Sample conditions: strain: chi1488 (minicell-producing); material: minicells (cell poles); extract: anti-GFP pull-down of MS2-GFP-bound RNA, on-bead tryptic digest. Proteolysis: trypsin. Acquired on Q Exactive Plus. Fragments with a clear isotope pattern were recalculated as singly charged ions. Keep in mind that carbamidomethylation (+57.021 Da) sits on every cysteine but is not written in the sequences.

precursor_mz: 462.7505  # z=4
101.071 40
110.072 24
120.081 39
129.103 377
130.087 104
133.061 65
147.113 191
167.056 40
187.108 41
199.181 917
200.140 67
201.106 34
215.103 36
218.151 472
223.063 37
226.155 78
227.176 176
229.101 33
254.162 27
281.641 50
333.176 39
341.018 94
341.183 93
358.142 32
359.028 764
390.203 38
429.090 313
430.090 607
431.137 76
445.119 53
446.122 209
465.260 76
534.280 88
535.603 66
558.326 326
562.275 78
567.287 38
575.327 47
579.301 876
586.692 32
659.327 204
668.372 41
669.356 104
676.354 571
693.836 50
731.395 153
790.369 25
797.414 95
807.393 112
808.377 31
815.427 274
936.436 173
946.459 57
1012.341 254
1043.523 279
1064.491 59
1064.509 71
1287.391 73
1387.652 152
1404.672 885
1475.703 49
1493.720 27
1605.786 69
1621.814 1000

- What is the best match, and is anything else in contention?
  LIPRGPGNPMEQPKDAK, 99%

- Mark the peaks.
  147.113 y1
218.151 y2
333.176 y3
558.326 y5
815.427 y7
1043.523 y9
1621.814 y15
227.176 b2
129.103 y1-H2O
130.087 y1-NH3
200.140 y2-H2O
668.372 y6-H2O
669.356 y6-NH3
797.414 y7-H2O
199.181 a2
341.183 PKD internal
358.142 PME internal
465.260 PRGPG internal
579.301 PRGPGN internal
101.071 imm. Q

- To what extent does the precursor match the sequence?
  Taking 462.7504 as the calculated m/z, the error equals +0.3 ppm.

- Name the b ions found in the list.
  b2.

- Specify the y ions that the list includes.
  y1, y2, y3, y5, y7, y9 and y15.